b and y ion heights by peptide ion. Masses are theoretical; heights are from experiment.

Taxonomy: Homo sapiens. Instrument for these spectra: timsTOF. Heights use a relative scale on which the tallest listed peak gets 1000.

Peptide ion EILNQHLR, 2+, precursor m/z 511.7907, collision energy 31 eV
  mz: 425.262, int: 368 = y3
  mz: 553.320, int: 417 = y4
  mz: 667.363, int: 1000 = y5
  mz: 780.448, int: 327 = y6
  mz: 893.532, int: 188 = y7

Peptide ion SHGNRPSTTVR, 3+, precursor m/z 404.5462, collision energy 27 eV
  mz: 274.187, int: 337 = y2
  mz: 330.687, int: 239 = y6^2
  mz: 375.235, int: 121 = y3
  mz: 419.202, int: 121 = b8^2
  mz: 465.759, int: 167 = y8^2
  mz: 476.283, int: 261 = y4
  mz: 494.270, int: 1000 = y9^2
  mz: 562.800, int: 443 = y10^2
  mz: 563.315, int: 746 = y5
  mz: 660.367, int: 617 = y6
  mz: 816.469, int: 224 = y7

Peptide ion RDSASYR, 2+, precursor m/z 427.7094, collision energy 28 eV
  mz: 338.182, int: 212 = y2
  mz: 359.167, int: 413 = b3
  mz: 425.214, int: 240 = y3
  mz: 430.204, int: 586 = b4
  mz: 496.251, int: 246 = y4
  mz: 517.237, int: 1000 = b5
  mz: 583.283, int: 888 = y5
  mz: 680.300, int: 503 = b6
  mz: 698.310, int: 625 = y6

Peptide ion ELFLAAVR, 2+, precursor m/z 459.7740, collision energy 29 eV
  mz: 345.224, int: 75 = y3
  mz: 390.202, int: 508 = b3
  mz: 416.262, int: 325 = y4
  mz: 529.346, int: 1000 = y5
  mz: 645.361, int: 542 = b6
  mz: 676.414, int: 967 = y6
  mz: 789.498, int: 517 = y7

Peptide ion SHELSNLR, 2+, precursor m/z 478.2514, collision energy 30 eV
  mz: 225.098, int: 1000 = b2
  mz: 288.203, int: 557 = y2
  mz: 354.141, int: 583 = b3
  mz: 489.278, int: 626 = y4
  mz: 602.362, int: 661 = y5
  mz: 731.405, int: 922 = y6
  mz: 868.464, int: 487 = y7

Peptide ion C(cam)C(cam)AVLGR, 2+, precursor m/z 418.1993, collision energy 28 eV
  mz: 232.140, int: 800 = y2
  mz: 345.224, int: 647 = y3
  mz: 392.106, int: 800 = b3
  mz: 444.293, int: 752 = y4
  mz: 515.330, int: 1000 = y5
  mz: 675.361, int: 867 = y6

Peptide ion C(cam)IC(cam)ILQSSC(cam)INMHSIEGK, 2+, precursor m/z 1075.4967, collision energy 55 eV
  mz: 274.122, int: 892 = b2
  mz: 434.153, int: 951 = b3
  mz: 533.293, int: 588 = y5
  mz: 547.237, int: 1000 = b4
  mz: 660.321, int: 873 = b5
  mz: 670.352, int: 461 = y6
  mz: 915.435, int: 431 = y8
  mz: 1028.519, int: 274 = y9
  mz: 1188.550, int: 480 = y10
  mz: 1362.614, int: 451 = y12
  mz: 1490.673, int: 726 = y13

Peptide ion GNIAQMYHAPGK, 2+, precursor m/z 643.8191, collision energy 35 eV
  mz: 301.187, int: 663 = y3
  mz: 356.193, int: 756 = b4
  mz: 372.224, int: 1000 = y4
  mz: 484.251, int: 663 = b5
  mz: 509.283, int: 732 = y5
  mz: 803.387, int: 326 = y7
  mz: 915.414, int: 988 = b8
  mz: 931.445, int: 465 = y8
  mz: 986.451, int: 686 = b9
  mz: 1002.483, int: 430 = y9

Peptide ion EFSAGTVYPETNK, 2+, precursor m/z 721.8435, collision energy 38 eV
  mz: 261.156, int: 522 = y2
  mz: 277.118, int: 313 = b2
  mz: 362.203, int: 552 = y3
  mz: 364.150, int: 572 = b3
  mz: 435.187, int: 343 = b4
  mz: 491.246, int: 189 = y4
  mz: 492.209, int: 353 = b5
  mz: 588.299, int: 1000 = y5
  mz: 751.362, int: 433 = y6
  mz: 850.430, int: 159 = y7
  mz: 855.388, int: 269 = b8
  mz: 951.478, int: 358 = y8
  mz: 1008.500, int: 214 = y9
  mz: 1079.537, int: 269 = y10
  mz: 1166.569, int: 393 = y11